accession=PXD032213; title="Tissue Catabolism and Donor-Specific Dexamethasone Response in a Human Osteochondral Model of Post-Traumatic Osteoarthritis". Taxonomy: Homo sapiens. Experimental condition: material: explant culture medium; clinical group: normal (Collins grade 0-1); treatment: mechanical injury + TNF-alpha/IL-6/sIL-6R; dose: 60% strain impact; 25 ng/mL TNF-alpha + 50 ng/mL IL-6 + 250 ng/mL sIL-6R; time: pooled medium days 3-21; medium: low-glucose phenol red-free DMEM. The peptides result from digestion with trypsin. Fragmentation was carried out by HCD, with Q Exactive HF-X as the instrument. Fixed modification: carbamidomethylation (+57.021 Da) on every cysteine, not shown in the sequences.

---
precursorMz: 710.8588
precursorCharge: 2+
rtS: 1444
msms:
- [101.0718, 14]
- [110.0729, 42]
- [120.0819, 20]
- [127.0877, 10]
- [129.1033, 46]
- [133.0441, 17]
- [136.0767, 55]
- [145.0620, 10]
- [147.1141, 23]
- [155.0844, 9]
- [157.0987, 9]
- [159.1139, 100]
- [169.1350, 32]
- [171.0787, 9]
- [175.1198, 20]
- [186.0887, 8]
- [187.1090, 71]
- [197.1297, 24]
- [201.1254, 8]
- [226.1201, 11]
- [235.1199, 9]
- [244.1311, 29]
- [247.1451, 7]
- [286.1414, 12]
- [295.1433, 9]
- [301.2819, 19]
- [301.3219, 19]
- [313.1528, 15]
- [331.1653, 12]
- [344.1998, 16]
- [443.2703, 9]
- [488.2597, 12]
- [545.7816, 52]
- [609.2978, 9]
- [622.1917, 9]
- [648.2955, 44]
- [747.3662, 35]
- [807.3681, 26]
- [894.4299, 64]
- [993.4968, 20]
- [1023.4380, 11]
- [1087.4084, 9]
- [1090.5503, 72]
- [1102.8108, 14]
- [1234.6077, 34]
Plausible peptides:
- SVGSPVFVCQANR (confidence 99%)
Mods: only the fixed ones
Theoretical neutral mass: 1419.6929 Da
Backbone bonds with an ion: 9 of 12
Organism: Homo sapiens
Precursor neutral mass: 1419.703 Da
Ion assignments: a(2) 159.1139, y(9) 1090.5503, b(2) 187.1090, y(7) 894.4299, y(9)^2+ 545.7816, int VG-28 129.1033, y(5) 648.2955, y(6) 747.3662, y(11) 1234.6077, int PV-28 169.1350, b(3) 244.1311, int PV 197.1297, y(8) 993.4968, y(1) 175.1198, immonium F 120.0819, immonium C(cam) 133.0441, int PVF 344.1998, b(4)-18 313.1528, immonium Q 101.0718, b(4) 331.1653, y(4) 488.2597, b(3)-18 226.1201, int GS 145.0620, int VG 157.0987, int PVFV 443.2703, y(11)-17^2+ 609.2978, int AN 186.0887, int VF 247.1451